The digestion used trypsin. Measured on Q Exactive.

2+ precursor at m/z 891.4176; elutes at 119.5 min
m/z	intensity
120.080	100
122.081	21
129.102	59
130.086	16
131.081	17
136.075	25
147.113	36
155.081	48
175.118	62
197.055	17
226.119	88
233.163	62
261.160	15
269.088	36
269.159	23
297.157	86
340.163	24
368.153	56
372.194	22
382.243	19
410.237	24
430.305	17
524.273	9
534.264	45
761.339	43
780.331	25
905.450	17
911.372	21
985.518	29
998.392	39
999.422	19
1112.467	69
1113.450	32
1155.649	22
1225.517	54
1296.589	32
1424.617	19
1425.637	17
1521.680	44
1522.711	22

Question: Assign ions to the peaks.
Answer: [(175.12, "y(1) +R"), (534.26, "y(4) +MLD"), (780.33, "y(6) +MD"), (911.37, "y(7) +M"), (998.39, "y(8) +S"), (1112.47, "y(9) +N"), (1225.52, "y(10) +L"), (1296.59, "y(11) +A"), (1424.62, "y(13) +GA"), (1521.68, "y(14) +P"), (761.34, "y(14)²⁺"), (261.16, "b(2) +FI"), (233.16, "a(2)"), (155.08, "internal PG"), (226.12, "internal PGA"), (410.24, "internal PGAAL"), (120.08, "imm F")]

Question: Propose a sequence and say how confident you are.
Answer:
1. FIPGAALNSMMDMLDR: very strong, 99%